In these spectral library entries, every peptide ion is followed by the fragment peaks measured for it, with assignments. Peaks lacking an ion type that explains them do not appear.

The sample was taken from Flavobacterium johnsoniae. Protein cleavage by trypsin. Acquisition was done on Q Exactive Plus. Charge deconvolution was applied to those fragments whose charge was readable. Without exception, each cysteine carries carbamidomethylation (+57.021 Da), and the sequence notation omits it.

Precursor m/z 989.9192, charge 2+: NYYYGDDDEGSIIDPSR
136.075 39 imm Y
175.119 7 y1
250.118 37 a2
278.112 18 b2
359.203 100 y3
441.177 52 b3
451.145 4 internal-YGDD
474.231 13 y4
973.487 5 y9
1203.547 6 y11
1375.595 52 y13
1538.670 23 y14
1701.717 6 y15
Chance of being right: 0.99

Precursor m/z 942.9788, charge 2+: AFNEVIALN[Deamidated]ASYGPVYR
175.118 7 y1
191.118 7 a2
216.096 2 internal-NE-CO
219.113 4 b2
226.081 6 internal-NE-H2O
244.092 19 internal-NE
333.156 10 b3
338.179 3 y2
343.161 21 internal-NEV
434.203 5 a4
445.170 3 b4-NH3
456.246 3 internal-NEVI
462.198 19 b4
533.273 5 a5
534.299 2 y4
544.238 5 b5-NH3
561.264 15 b5
591.321 11 y5
657.323 4 b6-NH3
674.352 5 b6
745.393 6 b7
754.385 7 y6
841.418 24 y7
912.455 66 y8
1027.482 100 y9
1140.568 59 y10
1211.606 93 y11
1324.686 87 y12
1423.745 4 y13
Chance of being right: 0.99

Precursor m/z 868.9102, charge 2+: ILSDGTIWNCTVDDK
129.102 13 y1-H2O
147.112 23 y1
199.180 70 a2
227.176 28 b2
262.141 16 y2
377.168 17 y3
851.356 44 y7
1037.434 100 y8
1150.498 20 y9
1308.604 19 y11
1423.641 11 y12
1510.649 36 y13
Chance of being right: 0.99